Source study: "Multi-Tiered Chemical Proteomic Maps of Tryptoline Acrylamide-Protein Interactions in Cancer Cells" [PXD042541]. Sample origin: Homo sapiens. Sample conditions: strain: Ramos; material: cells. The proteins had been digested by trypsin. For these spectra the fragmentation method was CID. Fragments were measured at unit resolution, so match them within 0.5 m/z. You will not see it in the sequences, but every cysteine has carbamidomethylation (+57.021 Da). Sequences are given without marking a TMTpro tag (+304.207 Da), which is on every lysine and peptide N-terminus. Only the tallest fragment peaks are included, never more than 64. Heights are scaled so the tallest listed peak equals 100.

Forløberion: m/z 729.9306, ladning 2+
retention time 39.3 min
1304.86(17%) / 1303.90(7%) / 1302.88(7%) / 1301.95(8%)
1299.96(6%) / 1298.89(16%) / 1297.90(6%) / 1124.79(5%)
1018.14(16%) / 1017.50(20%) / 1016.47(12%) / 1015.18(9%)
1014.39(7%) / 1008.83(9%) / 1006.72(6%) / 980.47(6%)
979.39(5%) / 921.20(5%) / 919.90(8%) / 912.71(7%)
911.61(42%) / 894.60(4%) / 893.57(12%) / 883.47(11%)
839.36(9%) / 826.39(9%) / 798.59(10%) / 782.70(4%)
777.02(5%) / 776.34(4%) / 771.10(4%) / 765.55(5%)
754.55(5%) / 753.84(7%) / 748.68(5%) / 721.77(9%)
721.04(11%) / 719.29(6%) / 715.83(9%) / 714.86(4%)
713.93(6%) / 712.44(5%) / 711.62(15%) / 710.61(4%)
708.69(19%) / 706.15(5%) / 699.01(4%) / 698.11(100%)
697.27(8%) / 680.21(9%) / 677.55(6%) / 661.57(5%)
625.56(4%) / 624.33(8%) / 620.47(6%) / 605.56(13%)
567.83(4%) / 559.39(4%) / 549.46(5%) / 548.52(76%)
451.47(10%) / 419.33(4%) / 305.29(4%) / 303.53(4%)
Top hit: NEYSIPK
Confidence in the match: 0.98
Lower-ranked matches: none
Modified residues: only the fixed ones | Error: +6.2 ppm | From protein: Serine/threonine-protein kinase PLK1 (PLK1, P53350) | Protein positions: 266-272 | Precursor neutral mass: 1457.847 Da | Stretches of unproven order: E2-Y3, I5-P6
Ion assignments:
m/z 419.33: b1
m/z 451.47: y1
m/z 548.52: y2 or b2
m/z 661.57: y3
m/z 711.62: b3
m/z 712.44: b3 13C
m/z 721.04: precursor-H2O++
m/z 748.68: y4
m/z 798.59: b4
m/z 893.57: b5-H2O or y5-H2O
m/z 911.61: y5 or b5
m/z 1008.83: b6